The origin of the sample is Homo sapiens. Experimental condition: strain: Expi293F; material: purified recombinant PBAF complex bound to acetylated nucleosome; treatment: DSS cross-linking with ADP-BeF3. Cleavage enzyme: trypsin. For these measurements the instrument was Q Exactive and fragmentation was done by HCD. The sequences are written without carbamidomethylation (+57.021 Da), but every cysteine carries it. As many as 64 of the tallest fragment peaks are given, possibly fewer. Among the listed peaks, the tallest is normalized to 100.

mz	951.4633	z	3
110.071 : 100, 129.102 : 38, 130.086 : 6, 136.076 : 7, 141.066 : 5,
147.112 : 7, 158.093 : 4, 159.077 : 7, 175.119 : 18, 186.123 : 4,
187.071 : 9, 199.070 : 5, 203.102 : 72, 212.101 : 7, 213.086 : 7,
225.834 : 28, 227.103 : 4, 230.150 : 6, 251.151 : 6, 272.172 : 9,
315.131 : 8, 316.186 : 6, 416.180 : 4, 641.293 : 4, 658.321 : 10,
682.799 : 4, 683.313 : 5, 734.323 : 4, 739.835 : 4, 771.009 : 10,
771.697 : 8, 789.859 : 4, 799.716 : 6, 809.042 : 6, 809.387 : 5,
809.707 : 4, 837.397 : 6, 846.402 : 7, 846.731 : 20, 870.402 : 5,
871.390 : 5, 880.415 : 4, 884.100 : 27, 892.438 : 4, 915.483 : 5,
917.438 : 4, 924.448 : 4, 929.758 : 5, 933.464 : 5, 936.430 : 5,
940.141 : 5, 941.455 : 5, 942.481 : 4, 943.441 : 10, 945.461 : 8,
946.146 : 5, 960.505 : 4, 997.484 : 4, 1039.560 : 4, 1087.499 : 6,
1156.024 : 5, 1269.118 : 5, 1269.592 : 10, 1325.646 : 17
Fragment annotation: {"203.10": "y2 +PS", "316.19": "y3 +I", "187.07": "b2 +GE", "315.13": "b3 +Q", "416.18": "b4 +T", "658.32": "b6 +KN", "870.40": "b8 +PD", "682.80": "b12++", "739.84": "b13++ +N", "1087.50": "b19++", "1156.02": "b20++ +H", "1269.12": "b22++ +II", "1325.65": "b23++ +I", "641.29": "b6-NH3", "159.08": "a2", "945.46": "p-H2O+++", "212.10": "int NP", "213.09": "int PD", "230.15": "int TK", "251.15": "int LH", "110.07": "imm(H)"}
Best match: GEQTKNPDLHEDNVTEQTHHIIIPS - 90%
Modifications: none
Formula: C121H190N36O44
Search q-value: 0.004
Specificity: one end was not made by the enzyme
Order taken from the database: G1-E2, K5-N6, P7-D8, L9-D12, V14-H19, P24-S25